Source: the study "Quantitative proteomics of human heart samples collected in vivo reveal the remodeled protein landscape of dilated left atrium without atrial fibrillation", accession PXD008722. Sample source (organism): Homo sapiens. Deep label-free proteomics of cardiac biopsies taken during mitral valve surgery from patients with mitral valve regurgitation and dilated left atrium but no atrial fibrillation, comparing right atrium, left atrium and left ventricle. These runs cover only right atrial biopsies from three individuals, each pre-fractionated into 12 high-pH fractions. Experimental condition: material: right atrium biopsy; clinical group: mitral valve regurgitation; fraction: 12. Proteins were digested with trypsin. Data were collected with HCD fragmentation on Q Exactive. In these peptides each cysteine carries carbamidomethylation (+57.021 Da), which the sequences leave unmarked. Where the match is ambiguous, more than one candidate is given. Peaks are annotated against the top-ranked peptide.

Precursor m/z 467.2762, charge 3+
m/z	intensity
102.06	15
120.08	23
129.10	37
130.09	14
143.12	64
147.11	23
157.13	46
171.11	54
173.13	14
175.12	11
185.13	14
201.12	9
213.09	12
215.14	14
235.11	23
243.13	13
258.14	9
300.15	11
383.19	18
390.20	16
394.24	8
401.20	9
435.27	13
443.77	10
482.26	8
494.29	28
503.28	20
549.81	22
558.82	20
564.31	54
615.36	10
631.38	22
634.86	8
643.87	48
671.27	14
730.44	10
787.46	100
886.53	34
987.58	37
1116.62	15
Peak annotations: immonium E at 102.06; y1-H2O at 129.10; y1-NH3 at 130.09; a2 at 143.12; y1 at 147.11; b2 at 171.11; internal TV-CO at 173.13; internal TV at 201.12; internal LE-CO at 215.14; internal LE at 243.13; y2-H2O at 258.14; internal GLE at 300.15; y3 at 390.20; y7++ at 394.24; internal GLET at 401.20; y8++ at 443.77; y9++ at 494.29; y4 at 503.28; y10-H2O++ at 549.81; y10++ at 558.82; y11++ at 615.36; y5 at 631.38; y12-H2O++ at 634.86; y12++ at 643.87; y6 at 730.44; y7 at 787.46; y8 at 886.53; y9 at 987.58; y10 at 1116.62
Proposed peptides:
1. IGLETVGVKINEK: 99%
Chemical formula: C62H110N16O20 | Monoisotopic mass: 1398.8082 Da | Matched intensity: 75% | Backbone bonds with an ion: 11 of 12 | Source protein: Thioredoxin reductase 1, cytoplasmic (TXNRD1, Q16881) | Position in protein: 450-462 | Taxon: Homo sapiens